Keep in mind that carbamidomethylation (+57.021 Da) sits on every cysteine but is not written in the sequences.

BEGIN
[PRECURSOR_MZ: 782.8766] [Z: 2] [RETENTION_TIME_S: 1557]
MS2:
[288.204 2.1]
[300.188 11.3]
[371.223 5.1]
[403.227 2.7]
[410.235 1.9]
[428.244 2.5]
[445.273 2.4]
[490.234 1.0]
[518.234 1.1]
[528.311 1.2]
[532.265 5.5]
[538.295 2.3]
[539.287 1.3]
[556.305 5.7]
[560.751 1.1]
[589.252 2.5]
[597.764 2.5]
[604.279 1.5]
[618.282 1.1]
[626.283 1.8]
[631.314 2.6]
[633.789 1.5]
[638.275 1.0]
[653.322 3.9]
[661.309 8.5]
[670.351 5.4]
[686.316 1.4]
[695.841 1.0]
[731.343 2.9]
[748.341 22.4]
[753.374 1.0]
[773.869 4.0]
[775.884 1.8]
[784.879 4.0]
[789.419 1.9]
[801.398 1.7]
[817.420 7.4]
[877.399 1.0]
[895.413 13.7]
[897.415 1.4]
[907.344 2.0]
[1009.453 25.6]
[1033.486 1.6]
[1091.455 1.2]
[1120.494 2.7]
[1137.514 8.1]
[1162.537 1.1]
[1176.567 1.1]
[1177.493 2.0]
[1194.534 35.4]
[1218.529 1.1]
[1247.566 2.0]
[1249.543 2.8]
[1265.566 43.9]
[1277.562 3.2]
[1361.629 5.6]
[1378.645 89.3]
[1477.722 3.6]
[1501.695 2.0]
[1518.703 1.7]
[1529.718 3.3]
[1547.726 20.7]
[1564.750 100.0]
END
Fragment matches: y2 +IR (288.20) | y3 +D (403.23) | y4 +E (532.27) | y5 +E (661.31) | y6 +S (748.34) | y7 +F (895.41) | y8 +N (1009.45) | y9 +Q (1137.51) | y10 +G (1194.53) | y10++ (597.76) | y11 +A (1265.57) | y12 +L (1378.65) | y13 +V (1477.72) | b3 +SVL (300.19) | b4 +A (371.22) | b5 +G (428.24) | b6 +Q (556.31) | b7 +N (670.35) | b8 +F (817.42) | b10 +SE (1033.49) | b11 +E (1162.54) | b12 +D (1277.56) | y7-H2O (877.40) | y9-NH3 (1120.49) | y9-NH3++ (560.75) | y10-NH3 (1177.49) | y10-NH3++ (589.25) | y11-H2O (1247.57) | y12-NH3 (1361.63) | b5-H2O (410.24) | b6-H2O (538.30) | b6-NH3 (539.29) | b7-NH3 (653.32) | a6 (528.31) | a8 (789.42) | precursor-H2O++ (773.87) | precursor (1564.75)
Suggested sequence: SVLAGQNFSEEDIR [almost certain, 99%]
Calculated mass: 1563.7529 Da
Mass error: -9.1 ppm
Share of listed intensity explained: 87%
Bond coverage: 12 of 13
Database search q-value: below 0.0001
Organism: Periconia digitata
Residues whose order the peaks leave open: I13-R14

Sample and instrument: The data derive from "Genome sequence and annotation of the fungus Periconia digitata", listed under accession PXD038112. Organism: Periconia digitata. Sample details: strain: Y3 (CNCM I-4278); material: mycelium. enzyme=trypsin. MS used: timsTOF Pro.